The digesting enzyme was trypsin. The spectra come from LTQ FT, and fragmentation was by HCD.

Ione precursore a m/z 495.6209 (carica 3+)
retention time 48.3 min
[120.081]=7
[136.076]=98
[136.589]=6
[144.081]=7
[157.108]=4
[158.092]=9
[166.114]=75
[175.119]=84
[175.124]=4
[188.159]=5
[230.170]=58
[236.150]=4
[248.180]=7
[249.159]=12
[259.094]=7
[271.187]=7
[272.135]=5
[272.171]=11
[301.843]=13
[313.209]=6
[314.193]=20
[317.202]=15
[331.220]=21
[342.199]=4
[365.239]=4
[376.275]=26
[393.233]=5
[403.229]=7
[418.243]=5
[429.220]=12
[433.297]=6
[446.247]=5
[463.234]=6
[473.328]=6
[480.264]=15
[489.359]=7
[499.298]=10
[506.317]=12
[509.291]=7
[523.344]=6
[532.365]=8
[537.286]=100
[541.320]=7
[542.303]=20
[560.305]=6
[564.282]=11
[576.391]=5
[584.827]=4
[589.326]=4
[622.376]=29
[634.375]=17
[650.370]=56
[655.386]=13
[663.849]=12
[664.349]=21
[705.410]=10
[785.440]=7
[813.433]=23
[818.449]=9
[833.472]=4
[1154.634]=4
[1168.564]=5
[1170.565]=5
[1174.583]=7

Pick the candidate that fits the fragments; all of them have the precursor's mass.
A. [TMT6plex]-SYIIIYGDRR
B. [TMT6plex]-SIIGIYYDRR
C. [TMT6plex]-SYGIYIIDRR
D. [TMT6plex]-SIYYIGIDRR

Candidate C.

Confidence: 99%
Peak assignments: 136.076 imm. Y | 157.108 y1-H2O | 158.092 y1-NH3 | 166.114 y2^2 | 175.119 y1 | 230.170 whole tag | 272.135 internal-DR | 313.209 y2-H2O | 314.193 y2-NH3 | 317.202 b1 | 331.220 y2 | 418.243 y6^2 | 429.220 y3-NH3 | 446.247 y3 | 480.264 b2 | 509.291 a3 | 537.286 b3 | 541.320 y4-H2O | 542.303 y4-NH3 | 584.827 y9^2 | 622.376 a4 | 650.370 b4 | 655.386 y5-NH3 | 785.440 a5 | 813.433 b5 | 818.449 y6-NH3 | 1154.634 b8